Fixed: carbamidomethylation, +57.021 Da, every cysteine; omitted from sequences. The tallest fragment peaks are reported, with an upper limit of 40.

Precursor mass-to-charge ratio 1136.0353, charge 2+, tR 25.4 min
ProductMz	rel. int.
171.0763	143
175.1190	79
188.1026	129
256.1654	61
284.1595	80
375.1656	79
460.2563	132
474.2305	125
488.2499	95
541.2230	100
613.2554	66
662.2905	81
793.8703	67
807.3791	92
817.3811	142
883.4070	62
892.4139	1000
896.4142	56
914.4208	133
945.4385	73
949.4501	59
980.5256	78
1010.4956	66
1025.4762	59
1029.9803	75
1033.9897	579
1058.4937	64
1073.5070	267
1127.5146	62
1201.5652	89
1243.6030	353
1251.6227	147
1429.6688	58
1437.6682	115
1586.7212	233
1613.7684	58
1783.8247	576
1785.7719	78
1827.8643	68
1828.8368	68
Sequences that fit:
* GFP[Oxidation]GLP[Oxidation]GPSGEP[Oxidation]GKQGPSGASGER | 0.40
Measured neutral mass: 2270.056 Da
Assigned peaks:
| m/z | ion |
|---|---|
| 175.12 | y(1) |
| 817.38 | y(9) |
| 945.44 | y(10) |
| 1243.60 | y(13) |
| 1429.67 | y(15) |
| 807.38 | y(17)²⁺ |
| 1783.82 | y(19) |
| 892.41 | y(19)²⁺ |
| 1033.99 | y(22)²⁺ |
| 375.17 | b(4) |
| 488.25 | b(5) |
| 883.41 | y(19)-H2O²⁺ |
| 1025.48 | y(22)-NH3²⁺ |
| 1437.67 | b(15)-NH3 |
| 460.26 | a(5) |
| 1127.51 | prec-NH3²⁺ |
| 171.08 | internal-P[Oxidation]G |
| 284.16 | internal-P[Oxidation]GL |
| 541.22 | internal-P[Oxidation]GPSGE |

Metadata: The sample comes from Homo sapiens. Digestion: trypsin. The data come from Q Exactive.